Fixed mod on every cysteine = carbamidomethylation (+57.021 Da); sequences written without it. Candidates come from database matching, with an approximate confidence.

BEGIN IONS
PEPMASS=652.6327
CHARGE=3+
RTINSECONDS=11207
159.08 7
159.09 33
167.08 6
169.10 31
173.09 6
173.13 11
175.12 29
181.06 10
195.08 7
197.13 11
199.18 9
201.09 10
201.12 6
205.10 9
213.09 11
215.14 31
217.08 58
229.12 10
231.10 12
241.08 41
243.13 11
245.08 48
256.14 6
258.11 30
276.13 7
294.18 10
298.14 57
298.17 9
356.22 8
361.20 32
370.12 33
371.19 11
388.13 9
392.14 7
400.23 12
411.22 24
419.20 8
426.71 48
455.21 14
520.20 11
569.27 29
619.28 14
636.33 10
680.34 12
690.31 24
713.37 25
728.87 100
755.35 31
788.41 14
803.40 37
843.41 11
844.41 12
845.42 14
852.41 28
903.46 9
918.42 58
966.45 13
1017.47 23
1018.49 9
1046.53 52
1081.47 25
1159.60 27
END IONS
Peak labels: 159.09: Imm-W, 217.08: a2, 245.08: b2, 258.11: internal GAE, 276.13: internal FGA, 294.18: y2, 356.22: internal ELL, 371.19: internal GAEL, 392.14: b3, 426.71: y6(2+), 455.21: y7(2+), 520.20: b5, 569.27: y4, 755.35: y5, 788.41: y6-CH4SO, 852.41: y6, 966.45: y8, 1081.47: y9
Candidate: DEFGAELLDGGPWM[Oxidation]QFK (99%)
Modifications: oxidation on M14 | Chemical formula: C89H126N20O28S | Share of listed intensity explained: 32% | Bonds covered: 10 of 16 | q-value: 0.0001 | Protein match: Isocitrate dehydrogenase [NADP] (icd, Q02NB5) | Residues: 253-269 | Organism: Pseudomonas aeruginosa
Probable second peptide in the scan: EEEIPAELKDLAEEWR [z=3] - 175.12: y1, 361.20: y2, 388.13: b3, 619.28: y4, 690.31: y5, 803.40: y6, 918.42: y7, 1159.60: y9

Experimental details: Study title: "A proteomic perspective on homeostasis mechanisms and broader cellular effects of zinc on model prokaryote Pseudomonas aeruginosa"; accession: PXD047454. The sample comes from Pseudomonas aeruginosa PAO1. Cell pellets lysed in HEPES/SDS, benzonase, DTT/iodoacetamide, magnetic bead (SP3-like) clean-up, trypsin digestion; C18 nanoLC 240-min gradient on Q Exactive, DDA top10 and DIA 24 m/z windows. Sample conditions: material: cells; medium: M9 minimal medium; time: 16 h (mid-log phase). Proteolysis was carried out with trypsin. Acquisition instrument: Q Exactive.